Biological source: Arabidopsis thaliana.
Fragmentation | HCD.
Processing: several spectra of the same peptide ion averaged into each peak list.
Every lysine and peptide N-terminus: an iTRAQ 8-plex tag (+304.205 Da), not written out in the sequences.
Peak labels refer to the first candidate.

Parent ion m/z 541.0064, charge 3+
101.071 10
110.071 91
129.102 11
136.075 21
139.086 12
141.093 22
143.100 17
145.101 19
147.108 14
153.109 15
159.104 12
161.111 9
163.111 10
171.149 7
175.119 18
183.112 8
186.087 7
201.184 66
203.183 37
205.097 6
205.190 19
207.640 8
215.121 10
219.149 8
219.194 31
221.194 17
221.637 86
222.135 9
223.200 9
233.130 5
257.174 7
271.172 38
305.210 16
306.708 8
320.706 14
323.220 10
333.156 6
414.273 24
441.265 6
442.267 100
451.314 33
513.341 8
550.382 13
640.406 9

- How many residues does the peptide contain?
  The peptide is 9 residues long.

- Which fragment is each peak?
  b1 = 442.267 | imm(H) = 110.071 | b1²⁺ = 221.637 | b2²⁺ = 271.172 | y1 = 451.314 | a1 = 414.273 | cleaved tag = 305.210 | b3²⁺ = 320.706 | y2 = 550.382 | imm(Q) = 101.071 | b1²⁺ iso1 = 222.135 | b3 = 640.406 | a2 = 513.341 | int GQ = 186.087 | int FG = 205.097 | int FGQ = 333.156

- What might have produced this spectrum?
  * HVVFGQVVK	99%

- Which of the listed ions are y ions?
  y1 and y2.